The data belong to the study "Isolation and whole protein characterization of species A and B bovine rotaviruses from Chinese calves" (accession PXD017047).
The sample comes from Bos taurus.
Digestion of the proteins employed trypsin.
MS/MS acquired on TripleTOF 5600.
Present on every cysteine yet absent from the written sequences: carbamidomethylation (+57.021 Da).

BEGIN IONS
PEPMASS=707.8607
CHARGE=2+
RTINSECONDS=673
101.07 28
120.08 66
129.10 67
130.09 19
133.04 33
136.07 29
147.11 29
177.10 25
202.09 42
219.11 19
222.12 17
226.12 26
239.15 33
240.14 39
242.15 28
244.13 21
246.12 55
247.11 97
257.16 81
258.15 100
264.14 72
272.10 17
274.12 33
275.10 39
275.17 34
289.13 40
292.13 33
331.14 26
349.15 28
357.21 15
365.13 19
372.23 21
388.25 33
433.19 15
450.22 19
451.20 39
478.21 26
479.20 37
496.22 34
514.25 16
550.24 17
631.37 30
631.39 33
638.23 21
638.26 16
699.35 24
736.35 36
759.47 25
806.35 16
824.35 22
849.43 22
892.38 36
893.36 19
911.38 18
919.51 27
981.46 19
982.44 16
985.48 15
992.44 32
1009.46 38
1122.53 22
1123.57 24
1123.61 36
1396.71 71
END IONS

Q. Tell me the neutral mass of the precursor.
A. Result 1413.707 Da; calc: (m/z − 1.00728) × 2.

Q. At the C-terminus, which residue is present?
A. K, that is, lysine.

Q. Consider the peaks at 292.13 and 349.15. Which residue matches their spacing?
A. Between the peaks lies a gap of 57.02, matching glycine (G), for which the residue mass is 57.02.

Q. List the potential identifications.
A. QYGFCKGSVIQK, secure

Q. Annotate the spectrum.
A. 101.07 (a(1)); 120.08 (imm F); 129.10 (y(1)-H2O); 130.09 (y(1)-NH3); 133.04 (imm C(cam)); 136.07 (imm Y); 147.11 (y(1)); 242.15 (int. IQ); 257.16 (y(2)-H2O); 258.15 (y(2)-NH3); 264.14 (a(2)); 274.12 (b(2)-H2O); 275.10 (b(2)-NH3); 275.17 (y(2)); 289.13 (int. CK); 292.13 (b(2)); 331.14 (b(3)-H2O); 349.15 (b(3)); 357.21 (int. GSVI); 365.13 (int. GFC); 372.23 (int. KGSV); 388.25 (y(3)); 433.19 (int. CKGS); 478.21 (b(4)-H2O); 479.20 (b(4)-NH3); 496.22 (b(4)); 631.37 (y(6)); 638.23 (b(5)-H2O); 699.35 (prec-NH3^2+); 759.47 (y(7)); 824.35 (b(7)-NH3); 911.38 (b(8)-NH3); 919.51 (y(8)); 1009.46 (b(9)-H2O); 1122.53 (b(10)-H2O); 1123.61 (y(10))

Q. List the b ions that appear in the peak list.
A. b2, b3 and b4.

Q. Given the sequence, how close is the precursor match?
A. The calculated m/z comes out at 707.8610, for an error of -0.4 ppm.

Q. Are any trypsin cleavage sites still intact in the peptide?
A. Cleavage did not occur after K6; the total is 1.

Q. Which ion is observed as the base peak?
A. m/z 258.15 is identified as y(2)-NH3, representing the last 2 residues (QK), charge 1+ after loss of ammonia.